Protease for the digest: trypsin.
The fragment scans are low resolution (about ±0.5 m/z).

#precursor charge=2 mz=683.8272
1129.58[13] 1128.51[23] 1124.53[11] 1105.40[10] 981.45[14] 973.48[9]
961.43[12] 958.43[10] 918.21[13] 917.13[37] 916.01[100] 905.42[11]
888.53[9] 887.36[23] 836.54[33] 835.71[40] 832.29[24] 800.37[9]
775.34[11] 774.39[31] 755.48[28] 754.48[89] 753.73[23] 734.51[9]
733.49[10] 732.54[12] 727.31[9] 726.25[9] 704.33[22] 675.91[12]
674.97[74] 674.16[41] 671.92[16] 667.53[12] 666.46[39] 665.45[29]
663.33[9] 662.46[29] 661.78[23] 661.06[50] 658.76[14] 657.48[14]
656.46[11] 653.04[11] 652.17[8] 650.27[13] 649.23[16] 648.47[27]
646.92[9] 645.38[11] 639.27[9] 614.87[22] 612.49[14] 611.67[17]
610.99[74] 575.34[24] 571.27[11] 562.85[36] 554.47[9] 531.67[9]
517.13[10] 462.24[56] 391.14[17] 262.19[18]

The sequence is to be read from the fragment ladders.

The neutral mass of the precursor (m/z 683.8272, 2+) is 1365.640 Da.

y series from the C-terminal end, starting value H2O + H+ (19.018):
y2 262.19: +243.17 = a gap, perhaps D + K/Q, or E + N, or G + W, or R + S
y3 391.14: +128.95 = E
y4 462.24: +71.10 = A
y5 575.34: +113.10 = L/I
y6 704.33: +128.99 = E
y7 832.29: +127.96 = K/Q
y8 961.43: +129.14 = E
y9 1124.53: +163.10 = Y
Delta mass, final y ion to intact peptide (MH+): 242.12 = a gap, perhaps E + L/I, or K/Q + N

b ions read from the N-terminal end; the starting point is a proton (1.007):
b? 905.42: +904.41 = an unread stretch
b? 1105.40: +199.98 = a gap, perhaps A + E, or L/I + S, or T + V
The whole peptide (MH+ - H2O) lies 243.24 above the last b ion, matching a gap, perhaps D + K/Q, or E + N, or G + W, or R + S

What the steps support is [gap 242.12]YE(K/Q)ELAE[gap 243.17]; they leave the rest open. Mass does not tell L from I, so L stands for either.

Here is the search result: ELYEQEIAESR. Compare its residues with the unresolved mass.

- EL: calculated 242.127, observed 242.12
- SR: calculated 243.133, observed 243.17
Its calculated mass is 1365.641 Da, and the precursor gives 1365.640.

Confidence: firm, 99%
Peak annotations:
674.97 → precursor-H2O++
462.24 → y4
562.85 → y9++
774.39 → b6-H2O
832.29 → y7
575.34 → y5
887.36 → b7-H2O
704.33 → y6
262.19 → y2
391.14 → y3
961.43 → y8
1124.53 → y9
645.38 → b5-H2O
905.42 → b7
1105.40 → b9
958.43 → b8-H2O
517.13 → b4-H2O
888.53 → b7-H2O isotope